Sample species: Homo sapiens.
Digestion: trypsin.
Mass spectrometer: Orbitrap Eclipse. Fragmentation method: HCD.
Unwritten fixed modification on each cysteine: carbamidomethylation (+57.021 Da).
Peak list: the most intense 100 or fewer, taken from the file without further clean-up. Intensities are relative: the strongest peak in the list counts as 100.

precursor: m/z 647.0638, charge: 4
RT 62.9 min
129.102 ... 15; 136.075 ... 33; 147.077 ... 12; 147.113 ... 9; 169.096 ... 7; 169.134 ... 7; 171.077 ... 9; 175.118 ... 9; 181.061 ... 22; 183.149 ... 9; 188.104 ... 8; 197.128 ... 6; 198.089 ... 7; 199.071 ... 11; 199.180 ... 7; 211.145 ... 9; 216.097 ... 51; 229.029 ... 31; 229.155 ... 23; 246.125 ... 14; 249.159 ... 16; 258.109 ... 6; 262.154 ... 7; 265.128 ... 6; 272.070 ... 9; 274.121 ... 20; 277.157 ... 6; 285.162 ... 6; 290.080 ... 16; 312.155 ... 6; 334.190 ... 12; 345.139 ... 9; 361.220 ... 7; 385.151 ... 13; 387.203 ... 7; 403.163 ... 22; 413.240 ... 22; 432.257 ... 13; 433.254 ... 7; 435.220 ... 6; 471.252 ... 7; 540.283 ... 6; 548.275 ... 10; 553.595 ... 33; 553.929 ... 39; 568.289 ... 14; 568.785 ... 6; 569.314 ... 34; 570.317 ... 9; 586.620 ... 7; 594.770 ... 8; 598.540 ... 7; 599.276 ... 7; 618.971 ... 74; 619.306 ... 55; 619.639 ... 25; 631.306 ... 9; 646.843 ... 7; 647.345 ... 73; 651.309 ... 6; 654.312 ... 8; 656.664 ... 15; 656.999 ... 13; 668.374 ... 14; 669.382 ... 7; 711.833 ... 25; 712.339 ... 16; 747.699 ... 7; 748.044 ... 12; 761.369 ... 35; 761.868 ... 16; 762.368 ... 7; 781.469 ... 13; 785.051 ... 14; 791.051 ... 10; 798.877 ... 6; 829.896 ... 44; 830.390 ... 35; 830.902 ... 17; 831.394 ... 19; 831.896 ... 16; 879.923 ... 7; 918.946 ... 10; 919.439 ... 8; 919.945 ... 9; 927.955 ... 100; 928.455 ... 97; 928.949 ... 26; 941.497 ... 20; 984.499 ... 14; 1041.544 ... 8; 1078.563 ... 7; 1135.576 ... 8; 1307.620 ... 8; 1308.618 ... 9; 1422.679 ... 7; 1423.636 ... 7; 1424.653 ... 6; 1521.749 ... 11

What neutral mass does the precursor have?
2584.226 Da = 4 × (m/z − 1.00728).

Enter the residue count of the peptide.
23 residues in total.

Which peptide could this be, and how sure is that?
SQECLIPVHVDGDGHCLVHAVSR, probability 0.99

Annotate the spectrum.
175.118 = y1, 262.154 = y2, 361.220 = y3, 432.257 = y4, 569.314 = y5, 285.162 = y5^2+, 668.374 = y6, 781.469 = y7, 941.497 = y8, 471.252 = y8^2+, 1078.563 = y9, 1135.576 = y10, 568.289 = y10^2+, 1307.620 = y12, 654.312 = y12^2+, 1422.679 = y13, 711.833 = y13^2+, 1521.749 = y14, 761.369 = y14^2+, 829.896 = y15^2+, 553.595 = y15^3+, 586.620 = y16^3+, 927.955 = y17^2+, 618.971 = y17^3+, 984.499 = y18^2+, 656.664 = y18^3+, 747.699 = y20^3+, 216.097 = b2, 345.139 = b3, 918.946 = y17-18^2+, 198.089 = b2-18, 199.071 = b2-17, 631.306 = b11-17^2+, 188.104 = a2, 169.134 = internal PV-28, 183.149 = internal IP-28, 197.128 = internal PV, 211.145 = internal IP, 246.125 = internal CL-28, 258.109 = internal QE, 272.070 = internal EC-18, 274.121 = internal CL, 290.080 = internal EC, 385.151 = internal ECL-18, 387.203 = internal CLI, 403.163 = internal ECL, 433.254 = internal PVHV, 553.929 = y15^3+ iso1, 570.317 = y5 iso1, 619.306 = y17^3+ iso1, 619.639 = y17^3+ iso2, 656.999 = y18^3+ iso1, 669.382 = y6 iso1, 712.339 = y13^2+ iso1, 761.868 = y14^2+ iso1, 762.368 = y14^2+ iso2, 928.455 = y17^2+ iso1, 928.949 = y17^2+ iso2, 1308.618 = y12 iso1